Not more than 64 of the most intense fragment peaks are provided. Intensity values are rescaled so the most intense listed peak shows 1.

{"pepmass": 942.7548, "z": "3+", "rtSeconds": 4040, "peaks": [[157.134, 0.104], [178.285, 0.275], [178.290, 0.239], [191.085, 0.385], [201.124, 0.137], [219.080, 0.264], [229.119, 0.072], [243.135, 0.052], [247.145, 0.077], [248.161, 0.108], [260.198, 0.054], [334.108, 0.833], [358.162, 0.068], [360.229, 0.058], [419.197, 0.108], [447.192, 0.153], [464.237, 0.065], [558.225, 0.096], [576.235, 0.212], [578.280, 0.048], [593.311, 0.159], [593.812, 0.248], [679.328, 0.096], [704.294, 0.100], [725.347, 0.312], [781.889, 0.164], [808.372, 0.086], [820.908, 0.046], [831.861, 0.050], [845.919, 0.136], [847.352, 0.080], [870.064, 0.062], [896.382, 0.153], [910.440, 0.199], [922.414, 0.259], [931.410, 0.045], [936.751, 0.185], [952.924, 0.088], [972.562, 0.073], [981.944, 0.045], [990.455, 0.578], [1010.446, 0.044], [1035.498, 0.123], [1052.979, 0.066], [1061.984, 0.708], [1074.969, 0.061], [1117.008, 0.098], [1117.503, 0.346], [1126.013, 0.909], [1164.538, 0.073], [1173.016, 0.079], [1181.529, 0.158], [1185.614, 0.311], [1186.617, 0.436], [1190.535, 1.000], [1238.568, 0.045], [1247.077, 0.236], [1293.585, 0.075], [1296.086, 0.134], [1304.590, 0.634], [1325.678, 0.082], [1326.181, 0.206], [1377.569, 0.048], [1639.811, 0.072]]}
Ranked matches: {"SMDLEQE[Methyl]C[Carbamidomethyl]EQLREELNETNSETK": "90%"}
PTMs: methylation on E7 and carbamidomethylation on C8
Calculated mass: 2825.2331 Da
Mass error: +3.3 ppm
Cleavages seen: 19 of 22
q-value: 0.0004
Ions assigned: y19²⁺ at 1190.535, y18²⁺ at 1126.013, b3 at 334.108, y17²⁺ at 1061.984, y21²⁺ at 1304.590, y16²⁺ at 990.455, a2 at 191.085, y18-NH3²⁺ at 1117.503, y12²⁺ at 725.347, b2 at 219.080, y8 at 922.414, y20²⁺ at 1247.077, b5 at 576.235, y15²⁺ at 910.440, precursor-H2O³⁺ at 936.751, y13²⁺ at 781.889, y19-H2O²⁺ at 1181.529, b14²⁺ at 896.382, b4 at 447.192, DL-CO internal at 201.124, y14²⁺ at 845.919, y21-NH3²⁺ at 1296.086, y9 at 1035.498, y2 at 248.161, a4 at 419.197, b6 at 704.294, y18-H2O²⁺ at 1117.008, b5-H2O at 558.225, y6 at 679.328, b15²⁺ at 952.924, y7 at 808.372, b7 at 847.352, b19-H2O²⁺ at 1173.016, y11 at 1293.585, y10 at 1164.538, DL internal at 229.119, DLE internal at 358.162, y17-H2O²⁺ at 1052.979, y4 at 464.237, y21³⁺ at 870.064, LE internal at 243.135, b13²⁺ at 831.861, y5 at 578.280, b11 at 1377.569, y16-NH3²⁺ at 981.944, y20-NH3²⁺ at 1238.568

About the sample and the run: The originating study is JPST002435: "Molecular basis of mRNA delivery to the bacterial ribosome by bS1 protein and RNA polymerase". The sample was obtained from Escherichia coli. Conditions of this sample: fraction: peptide SEC fraction 7. Digestion: trypsin. Instrument = Orbitrap Fusion Lumos; fragmentation = HCD.